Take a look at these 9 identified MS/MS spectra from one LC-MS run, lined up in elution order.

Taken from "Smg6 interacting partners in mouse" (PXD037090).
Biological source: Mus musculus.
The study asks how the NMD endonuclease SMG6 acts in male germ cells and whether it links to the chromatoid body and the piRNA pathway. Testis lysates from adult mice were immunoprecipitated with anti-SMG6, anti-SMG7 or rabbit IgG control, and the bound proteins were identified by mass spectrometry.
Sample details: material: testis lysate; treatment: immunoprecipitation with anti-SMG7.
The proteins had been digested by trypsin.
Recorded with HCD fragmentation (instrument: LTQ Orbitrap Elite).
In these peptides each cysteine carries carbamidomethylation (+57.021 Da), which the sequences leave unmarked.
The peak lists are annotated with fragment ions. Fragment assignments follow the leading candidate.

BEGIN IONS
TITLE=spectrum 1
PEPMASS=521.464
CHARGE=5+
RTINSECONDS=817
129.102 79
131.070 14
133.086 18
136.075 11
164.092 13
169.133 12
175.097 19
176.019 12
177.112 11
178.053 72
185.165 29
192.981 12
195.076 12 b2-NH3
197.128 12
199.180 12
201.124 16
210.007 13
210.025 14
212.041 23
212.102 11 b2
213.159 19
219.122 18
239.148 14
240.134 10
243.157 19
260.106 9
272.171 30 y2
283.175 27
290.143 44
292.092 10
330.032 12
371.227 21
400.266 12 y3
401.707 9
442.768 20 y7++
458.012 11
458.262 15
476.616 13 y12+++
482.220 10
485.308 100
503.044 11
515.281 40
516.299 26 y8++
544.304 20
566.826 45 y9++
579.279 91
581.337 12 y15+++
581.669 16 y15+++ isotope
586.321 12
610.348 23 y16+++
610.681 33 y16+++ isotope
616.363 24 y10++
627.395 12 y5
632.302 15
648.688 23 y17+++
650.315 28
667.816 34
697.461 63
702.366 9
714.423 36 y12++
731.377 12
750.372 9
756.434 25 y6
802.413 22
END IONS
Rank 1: NPSNSCDSGEKPVVTFKENIKPR, almost certain, 99%
Theoretical neutral mass: 2602.2809 Da
Protein match: Nonsense-mediated mRNA decay factor SMG7 (Smg7, Q5RJH6)
Location: 531-553

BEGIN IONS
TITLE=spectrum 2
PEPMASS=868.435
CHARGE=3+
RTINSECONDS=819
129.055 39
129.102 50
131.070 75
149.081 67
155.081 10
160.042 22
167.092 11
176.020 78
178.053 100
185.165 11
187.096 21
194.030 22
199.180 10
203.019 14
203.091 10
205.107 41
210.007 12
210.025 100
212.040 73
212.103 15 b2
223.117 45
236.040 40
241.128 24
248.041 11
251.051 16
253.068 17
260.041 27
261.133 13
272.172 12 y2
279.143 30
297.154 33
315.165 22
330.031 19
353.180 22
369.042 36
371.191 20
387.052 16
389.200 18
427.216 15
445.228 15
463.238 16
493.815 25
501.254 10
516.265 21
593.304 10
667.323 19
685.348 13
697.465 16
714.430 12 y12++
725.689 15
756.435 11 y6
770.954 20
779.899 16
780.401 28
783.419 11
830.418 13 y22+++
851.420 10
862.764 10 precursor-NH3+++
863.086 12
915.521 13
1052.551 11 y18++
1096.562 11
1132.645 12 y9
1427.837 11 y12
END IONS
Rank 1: NPSNSCDSGEKPVVTFKENIKPR, highly likely, 90%
Theoretical neutral mass: 2602.2809 Da
Protein match: Nonsense-mediated mRNA decay factor SMG7 (Smg7, Q5RJH6)
Location: 531-553

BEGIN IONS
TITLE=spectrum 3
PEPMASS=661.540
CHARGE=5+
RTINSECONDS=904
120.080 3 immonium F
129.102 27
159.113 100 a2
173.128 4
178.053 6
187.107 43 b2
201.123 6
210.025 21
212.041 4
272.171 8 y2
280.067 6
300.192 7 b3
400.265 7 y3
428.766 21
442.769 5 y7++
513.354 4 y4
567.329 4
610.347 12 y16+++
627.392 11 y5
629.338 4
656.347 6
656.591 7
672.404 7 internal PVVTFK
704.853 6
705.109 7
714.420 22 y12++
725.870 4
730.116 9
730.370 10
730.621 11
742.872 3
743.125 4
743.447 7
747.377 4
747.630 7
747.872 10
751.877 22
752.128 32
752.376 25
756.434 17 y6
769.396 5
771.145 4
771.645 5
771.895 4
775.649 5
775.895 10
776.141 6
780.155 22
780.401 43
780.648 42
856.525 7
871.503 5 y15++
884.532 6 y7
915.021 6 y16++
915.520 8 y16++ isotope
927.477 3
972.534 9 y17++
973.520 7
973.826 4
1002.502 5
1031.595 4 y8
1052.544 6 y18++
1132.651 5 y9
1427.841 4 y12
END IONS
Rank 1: SVLSTGRNPSNSCDSGEKPVVTFKENIKPR, almost certain, 99%
Theoretical neutral mass: 3302.6677 Da
Protein match: Nonsense-mediated mRNA decay factor SMG7 (Smg7, Q5RJH6)
Location: 524-553

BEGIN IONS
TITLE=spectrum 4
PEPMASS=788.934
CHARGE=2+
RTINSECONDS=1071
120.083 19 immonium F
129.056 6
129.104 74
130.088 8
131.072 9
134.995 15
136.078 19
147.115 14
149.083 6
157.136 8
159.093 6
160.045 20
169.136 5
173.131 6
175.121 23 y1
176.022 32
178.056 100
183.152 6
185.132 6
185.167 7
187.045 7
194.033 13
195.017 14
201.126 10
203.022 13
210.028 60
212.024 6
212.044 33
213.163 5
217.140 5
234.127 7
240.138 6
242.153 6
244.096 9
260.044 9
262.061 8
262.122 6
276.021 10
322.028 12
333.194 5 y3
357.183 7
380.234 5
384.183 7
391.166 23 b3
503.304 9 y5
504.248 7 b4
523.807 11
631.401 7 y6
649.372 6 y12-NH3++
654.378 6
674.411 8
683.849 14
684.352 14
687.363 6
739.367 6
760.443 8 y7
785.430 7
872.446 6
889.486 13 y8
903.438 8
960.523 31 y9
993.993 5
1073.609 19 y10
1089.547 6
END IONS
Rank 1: FDQLLAEEKGISAR, highly likely, 90%
Theoretical neutral mass: 1575.8257 Da
Protein match: Myosin-10 (Myh10, Q61879)
Location: 1453-1466

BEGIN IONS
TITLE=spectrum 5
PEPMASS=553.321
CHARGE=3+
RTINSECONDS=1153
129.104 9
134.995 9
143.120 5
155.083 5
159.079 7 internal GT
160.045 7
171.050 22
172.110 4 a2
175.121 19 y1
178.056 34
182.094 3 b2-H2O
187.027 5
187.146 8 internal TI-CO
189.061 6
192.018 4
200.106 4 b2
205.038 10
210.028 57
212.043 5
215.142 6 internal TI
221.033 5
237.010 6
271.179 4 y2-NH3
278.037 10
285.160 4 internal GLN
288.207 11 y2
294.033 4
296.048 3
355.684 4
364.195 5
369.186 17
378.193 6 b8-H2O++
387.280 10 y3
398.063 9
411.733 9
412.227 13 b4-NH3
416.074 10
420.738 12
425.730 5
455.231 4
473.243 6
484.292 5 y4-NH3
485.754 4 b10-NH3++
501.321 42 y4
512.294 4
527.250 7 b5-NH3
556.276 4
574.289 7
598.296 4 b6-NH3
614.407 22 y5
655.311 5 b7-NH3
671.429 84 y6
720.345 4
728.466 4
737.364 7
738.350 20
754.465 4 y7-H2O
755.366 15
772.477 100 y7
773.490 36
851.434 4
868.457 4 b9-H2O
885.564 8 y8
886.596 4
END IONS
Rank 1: QATKDAGTITGLNVLR, highly likely, 90%
Theoretical neutral mass: 1656.9159 Da

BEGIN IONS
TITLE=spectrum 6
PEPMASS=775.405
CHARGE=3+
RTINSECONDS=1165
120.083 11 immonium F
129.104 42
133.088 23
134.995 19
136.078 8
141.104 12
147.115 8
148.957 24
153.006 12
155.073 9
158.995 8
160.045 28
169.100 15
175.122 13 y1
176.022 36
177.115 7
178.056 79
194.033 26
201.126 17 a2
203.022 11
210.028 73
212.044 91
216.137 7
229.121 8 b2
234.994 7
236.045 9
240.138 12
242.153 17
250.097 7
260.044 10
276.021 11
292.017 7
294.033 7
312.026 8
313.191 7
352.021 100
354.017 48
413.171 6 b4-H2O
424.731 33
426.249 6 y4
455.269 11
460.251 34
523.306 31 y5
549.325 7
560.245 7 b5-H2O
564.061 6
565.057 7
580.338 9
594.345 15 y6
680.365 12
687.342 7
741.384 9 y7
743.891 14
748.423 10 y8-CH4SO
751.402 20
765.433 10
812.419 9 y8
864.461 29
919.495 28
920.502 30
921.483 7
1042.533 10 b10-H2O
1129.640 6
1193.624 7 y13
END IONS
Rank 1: DIDSFVPSKAAPAAAAAM[Oxidation]APPGPR, highly likely, 90%
Theoretical neutral mass: 2323.1631 Da
Protein match: Dihydrolipoyllysine-residue acetyltransferase component of pyruvate dehydrogenase complex, mitochondrial (Dlat, Q8BMF4)
Location: 383-406

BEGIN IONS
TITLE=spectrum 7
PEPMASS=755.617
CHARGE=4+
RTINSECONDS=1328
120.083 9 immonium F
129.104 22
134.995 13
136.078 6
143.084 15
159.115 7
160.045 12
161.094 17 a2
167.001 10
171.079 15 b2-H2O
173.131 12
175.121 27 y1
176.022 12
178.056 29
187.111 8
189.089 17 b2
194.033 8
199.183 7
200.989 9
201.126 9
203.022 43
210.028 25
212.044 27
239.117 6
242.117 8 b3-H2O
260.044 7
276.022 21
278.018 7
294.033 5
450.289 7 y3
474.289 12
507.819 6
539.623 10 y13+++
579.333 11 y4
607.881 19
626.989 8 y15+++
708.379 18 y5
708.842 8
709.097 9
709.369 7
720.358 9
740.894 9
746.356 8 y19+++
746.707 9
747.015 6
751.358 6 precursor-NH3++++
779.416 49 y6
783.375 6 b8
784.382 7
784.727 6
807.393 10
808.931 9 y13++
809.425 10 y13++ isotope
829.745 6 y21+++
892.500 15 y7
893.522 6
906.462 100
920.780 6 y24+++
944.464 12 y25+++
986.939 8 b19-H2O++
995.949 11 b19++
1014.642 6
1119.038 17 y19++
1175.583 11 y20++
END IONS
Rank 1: STAGDTHLGGEDFDNRMVSHLAEEFKR, highly likely, 90%
Theoretical neutral mass: 3018.3890 Da

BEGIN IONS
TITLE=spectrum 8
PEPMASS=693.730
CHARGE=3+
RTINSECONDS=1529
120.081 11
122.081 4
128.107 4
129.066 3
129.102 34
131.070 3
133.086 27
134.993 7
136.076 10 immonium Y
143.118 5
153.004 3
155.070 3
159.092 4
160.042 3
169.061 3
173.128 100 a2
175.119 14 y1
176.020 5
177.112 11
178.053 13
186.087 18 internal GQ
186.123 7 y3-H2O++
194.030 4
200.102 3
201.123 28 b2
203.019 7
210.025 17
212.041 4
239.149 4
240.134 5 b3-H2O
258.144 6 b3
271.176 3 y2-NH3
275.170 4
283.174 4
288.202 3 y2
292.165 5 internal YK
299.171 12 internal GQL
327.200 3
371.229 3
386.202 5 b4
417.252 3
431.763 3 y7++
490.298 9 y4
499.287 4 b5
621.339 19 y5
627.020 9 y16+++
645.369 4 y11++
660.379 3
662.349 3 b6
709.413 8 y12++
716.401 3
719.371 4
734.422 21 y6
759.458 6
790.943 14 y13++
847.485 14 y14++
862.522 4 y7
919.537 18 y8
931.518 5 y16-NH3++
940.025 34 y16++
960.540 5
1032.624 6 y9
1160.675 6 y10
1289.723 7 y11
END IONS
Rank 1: TVGQLYKEQLGKLMTTLR, almost certain, 99%
Theoretical neutral mass: 2078.1558 Da
Protein match: Myosin-11 (Myh11, Q69ZX3)
Location: 664-681

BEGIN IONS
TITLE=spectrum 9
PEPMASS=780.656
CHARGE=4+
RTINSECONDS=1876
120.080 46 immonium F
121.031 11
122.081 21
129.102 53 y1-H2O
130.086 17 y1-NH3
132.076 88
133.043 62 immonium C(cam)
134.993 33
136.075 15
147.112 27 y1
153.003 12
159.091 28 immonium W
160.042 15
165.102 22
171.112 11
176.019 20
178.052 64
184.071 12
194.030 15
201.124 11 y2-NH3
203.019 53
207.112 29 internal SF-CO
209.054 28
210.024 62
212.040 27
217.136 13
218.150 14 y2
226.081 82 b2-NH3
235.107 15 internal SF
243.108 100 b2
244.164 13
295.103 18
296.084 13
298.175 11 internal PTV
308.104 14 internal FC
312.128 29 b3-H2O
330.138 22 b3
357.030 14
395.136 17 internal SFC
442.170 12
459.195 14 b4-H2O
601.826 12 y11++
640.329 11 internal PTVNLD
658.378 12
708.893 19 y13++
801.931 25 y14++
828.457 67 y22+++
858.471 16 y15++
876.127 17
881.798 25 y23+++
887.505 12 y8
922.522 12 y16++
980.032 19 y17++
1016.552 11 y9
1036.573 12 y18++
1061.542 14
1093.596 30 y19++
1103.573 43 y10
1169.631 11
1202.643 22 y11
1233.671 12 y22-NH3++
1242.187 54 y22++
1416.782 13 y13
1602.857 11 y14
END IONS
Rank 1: NQSFCPTVNLDKLWTLVSEQTRVNAAK, almost certain, 99%
Theoretical neutral mass: 3118.5870 Da
Protein match: Large ribosomal subunit protein uL15 (Rpl27a, P14115)
Location: 66-92